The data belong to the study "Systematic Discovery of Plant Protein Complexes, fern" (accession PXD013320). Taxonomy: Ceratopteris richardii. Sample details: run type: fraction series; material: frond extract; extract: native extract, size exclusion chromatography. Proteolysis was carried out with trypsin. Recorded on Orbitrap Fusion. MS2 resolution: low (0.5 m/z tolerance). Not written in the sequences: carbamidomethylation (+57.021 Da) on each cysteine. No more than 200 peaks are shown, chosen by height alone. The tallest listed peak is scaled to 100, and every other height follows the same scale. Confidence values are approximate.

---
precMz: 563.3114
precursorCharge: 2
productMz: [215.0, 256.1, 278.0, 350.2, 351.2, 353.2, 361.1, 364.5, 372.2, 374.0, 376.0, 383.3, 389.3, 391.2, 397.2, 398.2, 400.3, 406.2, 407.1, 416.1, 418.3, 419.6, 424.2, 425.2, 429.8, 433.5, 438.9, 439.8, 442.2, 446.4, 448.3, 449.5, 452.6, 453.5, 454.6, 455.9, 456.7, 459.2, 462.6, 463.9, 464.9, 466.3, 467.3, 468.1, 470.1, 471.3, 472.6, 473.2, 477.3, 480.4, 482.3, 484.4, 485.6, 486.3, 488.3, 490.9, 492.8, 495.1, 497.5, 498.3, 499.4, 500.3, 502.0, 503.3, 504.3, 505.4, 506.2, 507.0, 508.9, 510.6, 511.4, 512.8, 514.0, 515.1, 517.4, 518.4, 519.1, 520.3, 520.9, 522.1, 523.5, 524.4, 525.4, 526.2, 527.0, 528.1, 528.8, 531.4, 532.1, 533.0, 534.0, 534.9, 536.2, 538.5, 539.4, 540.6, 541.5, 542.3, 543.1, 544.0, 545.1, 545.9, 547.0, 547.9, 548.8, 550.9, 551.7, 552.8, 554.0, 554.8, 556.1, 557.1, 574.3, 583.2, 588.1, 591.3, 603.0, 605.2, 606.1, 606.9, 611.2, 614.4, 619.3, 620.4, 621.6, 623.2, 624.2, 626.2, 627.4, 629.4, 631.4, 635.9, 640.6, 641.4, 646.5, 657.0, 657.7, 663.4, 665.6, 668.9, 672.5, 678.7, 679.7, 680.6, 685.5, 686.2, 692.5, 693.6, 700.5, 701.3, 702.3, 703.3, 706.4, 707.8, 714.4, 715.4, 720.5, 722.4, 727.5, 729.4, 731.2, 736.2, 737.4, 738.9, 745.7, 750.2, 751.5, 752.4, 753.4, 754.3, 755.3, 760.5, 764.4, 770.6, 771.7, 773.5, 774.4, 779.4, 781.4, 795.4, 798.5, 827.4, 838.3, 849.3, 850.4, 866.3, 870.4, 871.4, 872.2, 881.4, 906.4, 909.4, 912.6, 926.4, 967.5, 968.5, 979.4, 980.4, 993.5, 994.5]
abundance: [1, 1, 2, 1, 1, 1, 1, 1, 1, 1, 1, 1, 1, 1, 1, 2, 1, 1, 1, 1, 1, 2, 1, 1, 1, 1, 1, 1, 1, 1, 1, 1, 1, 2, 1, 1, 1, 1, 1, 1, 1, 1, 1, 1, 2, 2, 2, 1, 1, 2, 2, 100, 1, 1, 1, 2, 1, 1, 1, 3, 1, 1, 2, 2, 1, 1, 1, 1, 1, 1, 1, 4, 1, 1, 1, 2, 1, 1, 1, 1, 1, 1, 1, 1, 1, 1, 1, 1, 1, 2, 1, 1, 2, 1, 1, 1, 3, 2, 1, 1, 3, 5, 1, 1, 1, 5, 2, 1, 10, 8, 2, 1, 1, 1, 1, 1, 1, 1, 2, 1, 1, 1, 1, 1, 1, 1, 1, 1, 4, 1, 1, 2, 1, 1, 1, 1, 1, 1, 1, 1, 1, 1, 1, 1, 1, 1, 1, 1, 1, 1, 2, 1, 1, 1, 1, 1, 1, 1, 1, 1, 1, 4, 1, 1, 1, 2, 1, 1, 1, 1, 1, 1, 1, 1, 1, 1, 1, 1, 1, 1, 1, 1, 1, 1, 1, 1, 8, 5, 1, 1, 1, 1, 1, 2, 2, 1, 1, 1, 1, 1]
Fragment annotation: y(6) 702.3, y(8) 870.4, y(9)^2+ 484.4, y(10)^2+ 512.8, p-H2O^2+ 554.0, y(6) iso1 703.3, y(8) iso1 871.4
Peptide call: TGPPAAEILEK
Est. probability: 99%
Runners-up: -
Precursor mass error: +0.5 ppm
Matched intensity: 39%
Bonds covered: 4 of 10
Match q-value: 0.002
Precursor neutral mass: 1124.608 Da
Specificity: one end was not made by the enzyme
Order not shown by the fragments: P4-A5, A6-K11